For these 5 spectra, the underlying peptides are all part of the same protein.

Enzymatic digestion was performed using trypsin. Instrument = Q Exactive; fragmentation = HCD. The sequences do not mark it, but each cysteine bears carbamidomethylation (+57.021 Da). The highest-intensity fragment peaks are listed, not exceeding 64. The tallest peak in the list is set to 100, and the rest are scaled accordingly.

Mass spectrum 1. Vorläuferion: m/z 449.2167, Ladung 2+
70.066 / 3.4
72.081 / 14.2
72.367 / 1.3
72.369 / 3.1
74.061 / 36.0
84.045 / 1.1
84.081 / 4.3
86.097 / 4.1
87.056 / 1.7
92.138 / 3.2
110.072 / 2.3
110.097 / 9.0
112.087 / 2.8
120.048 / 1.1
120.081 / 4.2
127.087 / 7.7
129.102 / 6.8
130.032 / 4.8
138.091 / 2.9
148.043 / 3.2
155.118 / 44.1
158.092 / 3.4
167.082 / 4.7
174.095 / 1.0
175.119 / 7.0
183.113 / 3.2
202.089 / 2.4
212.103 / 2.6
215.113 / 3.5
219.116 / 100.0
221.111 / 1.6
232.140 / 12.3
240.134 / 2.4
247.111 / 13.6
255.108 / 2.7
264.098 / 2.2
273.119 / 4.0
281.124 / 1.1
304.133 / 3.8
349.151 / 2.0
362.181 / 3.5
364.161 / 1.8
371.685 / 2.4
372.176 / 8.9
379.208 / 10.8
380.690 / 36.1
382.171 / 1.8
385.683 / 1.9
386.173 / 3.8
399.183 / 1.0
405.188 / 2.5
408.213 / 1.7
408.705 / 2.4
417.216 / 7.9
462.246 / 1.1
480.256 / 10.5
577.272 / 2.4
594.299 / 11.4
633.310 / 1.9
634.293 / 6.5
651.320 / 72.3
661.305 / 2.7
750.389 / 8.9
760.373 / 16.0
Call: M[Oxidation]VGNTFGR
Match probability: 99%
Identified fragments: a2 at 219.116; y6 at 651.320; immonium T at 74.061; immonium V at 72.081; b2 at 247.111; y2 at 232.140; y5 at 594.299; y3 at 379.208; y4 at 480.256; y7 at 750.389; precursor-CH4SO(2+) at 417.216; y1 at 175.119; y6-NH3 at 634.293; immonium F at 120.081; internal GNT at 273.119; b3 at 304.133; y3-NH3 at 362.181; y2-NH3 at 215.113; y1-NH3 at 158.092; b2-CH4SO at 183.113; immonium R-NH3 at 112.087; internal GNT-H2O at 255.108; b3-CH4SO at 240.134; y5-NH3 at 577.272; y6-H2O at 633.310; immonium N at 87.056; y4-H2O at 462.246; a1 at 120.048

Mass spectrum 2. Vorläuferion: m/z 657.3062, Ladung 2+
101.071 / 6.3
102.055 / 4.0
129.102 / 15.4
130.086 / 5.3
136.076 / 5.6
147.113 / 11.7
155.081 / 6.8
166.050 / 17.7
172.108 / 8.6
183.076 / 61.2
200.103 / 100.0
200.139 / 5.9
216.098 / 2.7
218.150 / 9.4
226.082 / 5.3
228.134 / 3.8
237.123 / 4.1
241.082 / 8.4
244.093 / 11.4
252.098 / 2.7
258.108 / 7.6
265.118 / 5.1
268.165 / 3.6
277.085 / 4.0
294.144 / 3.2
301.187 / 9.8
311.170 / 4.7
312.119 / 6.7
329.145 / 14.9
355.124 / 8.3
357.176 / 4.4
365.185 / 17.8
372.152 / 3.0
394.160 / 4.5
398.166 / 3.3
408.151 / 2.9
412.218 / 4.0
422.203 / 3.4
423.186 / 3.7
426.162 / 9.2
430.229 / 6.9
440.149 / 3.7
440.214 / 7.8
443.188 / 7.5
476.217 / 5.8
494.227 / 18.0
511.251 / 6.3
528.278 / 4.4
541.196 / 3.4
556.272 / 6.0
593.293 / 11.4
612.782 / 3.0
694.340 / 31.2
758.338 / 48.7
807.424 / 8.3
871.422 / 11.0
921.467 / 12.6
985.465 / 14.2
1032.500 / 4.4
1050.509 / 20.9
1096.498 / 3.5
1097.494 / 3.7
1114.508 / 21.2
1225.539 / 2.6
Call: AQENITYEM[Oxidation]AK
Match probability: 99%
Identified fragments: b2 at 200.103; b2-NH3 at 183.076; y6 at 758.338; y6-CH4SO at 694.340; y9 at 1114.508; y9-CH4SO at 1050.509; y4 at 494.227; y3 at 365.185; y1-H2O at 129.102; b3 at 329.145; y8 at 985.465; y8-CH4SO at 921.467; y1 at 147.113; y5-CH4SO at 593.293; internal EN at 244.093; y7 at 871.422; y3-CH4SO at 301.187; y2 at 218.150; b4-NH3 at 426.162; a2 at 172.108; y7-CH4SO at 807.424; internal QE at 258.108; b4 at 443.188; y4-CH4SO at 430.229; b3-NH3 at 312.119; immonium Q at 101.071; b5 at 556.272; y2-H2O at 200.139; y4-H2O at 476.217; immonium Y at 136.076; y1-NH3 at 130.086; internal EN-H2O at 226.082; internal TY at 265.118; internal TYE at 394.160; internal ENI at 357.176; a5 at 528.278; internal TY-CO at 237.123; immonium E at 102.055; internal EM[Oxidation] at 277.085; internal NI at 228.134; y9-H2O 13C at 1097.494; internal YEM[Oxidation] at 440.149; y9-H2O at 1096.498; internal TYEM[Oxidation] at 541.196; y10-H2O(2+) at 612.782; internal QEN at 372.152; internal EN-CO at 216.098; y10-NH3 at 1225.539

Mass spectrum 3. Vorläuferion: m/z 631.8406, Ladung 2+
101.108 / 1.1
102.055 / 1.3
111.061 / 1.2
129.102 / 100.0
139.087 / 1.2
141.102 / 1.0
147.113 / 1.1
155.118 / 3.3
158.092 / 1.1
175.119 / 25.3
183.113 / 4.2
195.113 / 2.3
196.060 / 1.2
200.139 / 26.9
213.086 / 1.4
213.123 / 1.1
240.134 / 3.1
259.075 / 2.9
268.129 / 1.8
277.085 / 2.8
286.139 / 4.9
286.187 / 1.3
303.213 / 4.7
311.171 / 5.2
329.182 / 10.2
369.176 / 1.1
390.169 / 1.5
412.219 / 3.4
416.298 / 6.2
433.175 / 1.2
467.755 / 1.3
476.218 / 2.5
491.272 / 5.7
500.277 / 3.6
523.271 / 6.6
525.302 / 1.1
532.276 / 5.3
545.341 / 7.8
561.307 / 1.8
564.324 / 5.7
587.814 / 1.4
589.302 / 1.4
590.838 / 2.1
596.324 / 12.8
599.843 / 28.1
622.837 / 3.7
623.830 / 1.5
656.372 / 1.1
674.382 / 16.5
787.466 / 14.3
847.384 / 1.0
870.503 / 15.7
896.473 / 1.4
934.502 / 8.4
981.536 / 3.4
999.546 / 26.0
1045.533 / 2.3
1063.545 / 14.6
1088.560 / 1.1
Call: AKEM[Oxidation]IEELKR
Match probability: 99%
Identified fragments: precursor-CH4SO(2+) at 599.843; b2 at 200.139; y8-CH4SO at 999.546; y1 at 175.119; y5 at 674.382; y7-CH4SO at 870.503; y8 at 1063.545; y6 at 787.466; y9(2+) at 596.324; b3 at 329.182; y7 at 934.502; y4 at 545.341; y8-H2O(2+) at 523.271; y3 at 416.298; y9-CH4SO(2+) at 564.324; y8(2+) at 532.276; b3-H2O at 311.171; y2 at 303.213; b2-NH3 at 183.113; precursor-H2O(2+) at 622.837; y8-CH4SO(2+) at 500.277; b4-CH4SO at 412.219; internal EM[Oxidation]-H2O at 259.075; internal EM[Oxidation] at 277.085; b4 at 476.218; y8-H2O at 1045.533; a5 at 561.307; internal EM[Oxidation]I at 390.169; y9-NH3(2+) at 587.814; b8-CH4SO at 896.473; b5 at 589.302; y7(2+) at 467.755; immonium E at 102.055; y2-NH3 at 286.187; b5-CH4SO at 525.302; y1-NH3 at 158.092; y5-H2O at 656.372; b9 at 1088.560; immonium K at 101.108; b7 at 847.384

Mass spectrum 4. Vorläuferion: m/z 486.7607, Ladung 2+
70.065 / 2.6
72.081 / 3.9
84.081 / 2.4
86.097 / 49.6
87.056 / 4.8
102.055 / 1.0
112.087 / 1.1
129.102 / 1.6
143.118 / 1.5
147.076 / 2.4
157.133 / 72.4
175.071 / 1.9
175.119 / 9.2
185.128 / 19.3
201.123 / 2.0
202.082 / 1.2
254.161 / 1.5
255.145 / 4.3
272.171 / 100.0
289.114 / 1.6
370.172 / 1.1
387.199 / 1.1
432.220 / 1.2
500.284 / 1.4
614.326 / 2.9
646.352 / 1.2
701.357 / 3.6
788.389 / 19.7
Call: AISSNIDPR
Match probability: 99%
Identified fragments: y2 at 272.171; a2 at 157.133; immonium L/I at 86.097; y7 at 788.389; b2 at 185.128; y1 at 175.119; immonium N at 87.056; y2-NH3 at 255.145; y5 at 614.326; immonium P at 70.065; internal SS-CO at 147.076; internal IS at 201.123; internal SS at 175.071; internal SSN at 289.114; y2-H2O at 254.161; y4 at 500.284; internal SN at 202.082; y3-NH3 at 370.172; y3 at 387.199; immonium R-NH3 at 112.087

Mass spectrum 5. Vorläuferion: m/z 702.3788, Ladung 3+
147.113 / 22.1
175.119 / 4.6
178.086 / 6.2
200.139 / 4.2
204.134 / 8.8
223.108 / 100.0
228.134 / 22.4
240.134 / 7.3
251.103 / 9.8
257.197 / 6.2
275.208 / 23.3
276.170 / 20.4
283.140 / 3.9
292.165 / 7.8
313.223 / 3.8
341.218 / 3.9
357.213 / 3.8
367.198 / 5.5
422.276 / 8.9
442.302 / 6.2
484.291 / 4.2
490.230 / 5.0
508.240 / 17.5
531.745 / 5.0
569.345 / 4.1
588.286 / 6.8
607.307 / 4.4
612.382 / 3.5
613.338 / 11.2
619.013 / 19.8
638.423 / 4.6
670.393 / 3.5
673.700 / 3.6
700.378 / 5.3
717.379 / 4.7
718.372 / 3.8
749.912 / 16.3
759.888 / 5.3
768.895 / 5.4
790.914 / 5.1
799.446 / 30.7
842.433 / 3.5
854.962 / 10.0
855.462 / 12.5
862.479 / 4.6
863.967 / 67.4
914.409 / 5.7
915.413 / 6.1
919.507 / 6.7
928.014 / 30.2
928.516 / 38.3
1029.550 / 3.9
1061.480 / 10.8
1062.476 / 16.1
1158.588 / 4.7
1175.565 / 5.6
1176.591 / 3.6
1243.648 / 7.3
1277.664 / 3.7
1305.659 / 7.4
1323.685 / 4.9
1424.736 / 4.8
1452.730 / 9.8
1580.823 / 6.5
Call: SYKEVVRPGQAGYTFFKK
Match probability: 99%
Identified fragments: a2 at 223.108; y15(2+) at 863.967; y16(2+) 13C at 928.516; y14(2+) at 799.446; y16(2+) at 928.014; y2 at 275.208; y1 at 147.113; internal FK at 276.170; y16(3+) at 619.013; b4 at 508.240; y13(2+) at 749.912; y15-NH3(2+) at 855.462; y15-H2O(2+) at 854.962; b2 at 251.103; y3 at 422.276; internal YK at 292.165; y11 at 1243.648; y16-NH3(2+) at 919.507; y2-H2O at 257.197; b14(2+) at 768.895; y12(2+) at 700.378; b14-H2O(2+) at 759.888; b4-H2O at 490.230; b7 at 862.479; b5 at 607.307; internal EVVR at 484.291; y4 at 569.345; internal PGQ at 283.140; b13(2+) at 718.372; internal KEV at 357.213; y5 at 670.393; b15(2+) at 842.433

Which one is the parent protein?
Chorismate synthase (aroC, A3DDD8, Acetivibrio thermocellus).

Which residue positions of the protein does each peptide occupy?
MVGNTFGR (1-8), SYKEVVRPGQAGYTFFKK (115-132), AQENITYEMAK (183-193), AKEMIEELKR (209-218), AISSNIDPR (382-390).

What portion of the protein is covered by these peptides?
Coverage = 56/394 residues = 14%.